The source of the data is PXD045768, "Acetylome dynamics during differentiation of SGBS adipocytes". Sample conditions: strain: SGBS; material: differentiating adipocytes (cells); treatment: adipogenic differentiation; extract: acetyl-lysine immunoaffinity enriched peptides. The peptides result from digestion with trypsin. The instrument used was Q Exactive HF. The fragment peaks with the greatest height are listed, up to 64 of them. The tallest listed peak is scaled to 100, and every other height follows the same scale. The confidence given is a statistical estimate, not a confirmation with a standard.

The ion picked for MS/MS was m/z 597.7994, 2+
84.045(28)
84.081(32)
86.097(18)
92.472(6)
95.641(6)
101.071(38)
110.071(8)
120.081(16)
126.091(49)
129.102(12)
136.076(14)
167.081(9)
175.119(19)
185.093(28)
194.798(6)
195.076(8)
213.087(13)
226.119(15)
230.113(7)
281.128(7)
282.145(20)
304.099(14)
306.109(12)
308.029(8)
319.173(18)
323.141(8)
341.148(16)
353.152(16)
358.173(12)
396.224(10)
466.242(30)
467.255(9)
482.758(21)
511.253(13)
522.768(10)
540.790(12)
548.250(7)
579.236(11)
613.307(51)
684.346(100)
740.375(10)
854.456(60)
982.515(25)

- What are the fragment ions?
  {"84.045": "imm(Q-NH3)", "101.071": "imm(Q)", "120.081": "imm(F)", "126.091": "imm(K(ac)-NH3)", "175.119": "y1", "185.093": "a2", "195.076": "b2-H2O", "213.087": "b2", "226.119": "PQ internal", "319.173": "y3", "323.141": "b3-H2O", "341.148": "b3", "396.224": "PQK(+42.01) internal", "466.242": "y4", "482.758": "y8-H2O++", "511.253": "b4", "613.307": "y5", "684.346": "y6", "854.456": "y7", "982.515": "y8"}

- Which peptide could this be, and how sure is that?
  DPQK(+42.01)AFFSGR
Match probability: 0.99
Alternative assignments: none close

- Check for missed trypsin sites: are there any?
  None.

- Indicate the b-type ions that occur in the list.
  b2, b3 and b4.